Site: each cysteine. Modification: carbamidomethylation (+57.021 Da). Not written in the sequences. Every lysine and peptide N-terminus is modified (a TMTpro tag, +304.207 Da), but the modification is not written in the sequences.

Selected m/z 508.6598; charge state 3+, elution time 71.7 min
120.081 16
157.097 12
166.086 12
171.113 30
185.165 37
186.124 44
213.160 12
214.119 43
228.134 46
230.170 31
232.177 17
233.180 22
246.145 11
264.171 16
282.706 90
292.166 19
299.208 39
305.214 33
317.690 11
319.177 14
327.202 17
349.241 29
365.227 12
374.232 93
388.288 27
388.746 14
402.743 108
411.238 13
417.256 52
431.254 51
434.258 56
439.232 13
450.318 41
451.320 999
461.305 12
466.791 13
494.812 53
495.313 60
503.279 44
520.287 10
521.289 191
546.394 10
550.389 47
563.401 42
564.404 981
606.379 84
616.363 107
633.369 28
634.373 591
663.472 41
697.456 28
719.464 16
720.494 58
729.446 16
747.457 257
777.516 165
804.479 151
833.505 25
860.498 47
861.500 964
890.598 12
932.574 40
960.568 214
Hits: {"ESILGGVLK": "99%"}
PTMs: only the fixed ones
Formula: C57[13C]14H124N12[15N]4O19
Calculated mass: 1522.9580 Da
Precursor mass error: -0.3 ppm
Bond coverage: 8 of 8
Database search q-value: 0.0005
Source protein: Dedicator of cytokinesis protein 7 (Dock7, Q8R1A4)
Species: Mus musculus
Measured neutral mass: 1522.958 Da
Residues whose order the peaks leave open: none
Fragment ions:
| m/z | ion |
|---|---|
| 451.320 | y1 |
| 564.404 | y2 |
| 282.706 | y2++ |
| 663.472 | y3 |
| 720.494 | y4 |
| 777.516 | y5 |
| 890.598 | y6 |
| 434.258 | b1 |
| 521.289 | b2 |
| 634.373 | b3 |
| 747.457 | b4 |
| 804.479 | b5 |
| 861.500 | b6 |
| 960.568 | b7 |
| 546.394 | y2-H2O |
| 503.279 | b2-H2O |
| 616.363 | b3-H2O |
| 729.446 | b4-H2O |
| 606.379 | a3 |
| 719.464 | a4 |
| 833.505 | a6 |
| 932.574 | a7 |
| 157.097 | int(GV) |
| 171.113 | int(LG) |
| 185.165 | int(VL-CO) |
| 213.160 | int(VL) |
| 214.119 | int(GGV) |
| 228.134 | int(LGG) |
| 327.202 | int(LGGV) |
| 305.214 | intact tag |

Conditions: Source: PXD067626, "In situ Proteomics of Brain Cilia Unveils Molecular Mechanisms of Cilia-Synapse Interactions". Origin (species): Mus musculus. Sample details: extract: streptavidin-enriched biotinylated proteins; fraction: fraction 8. Protease for the digest: trypsin. Dissociation method: HCD.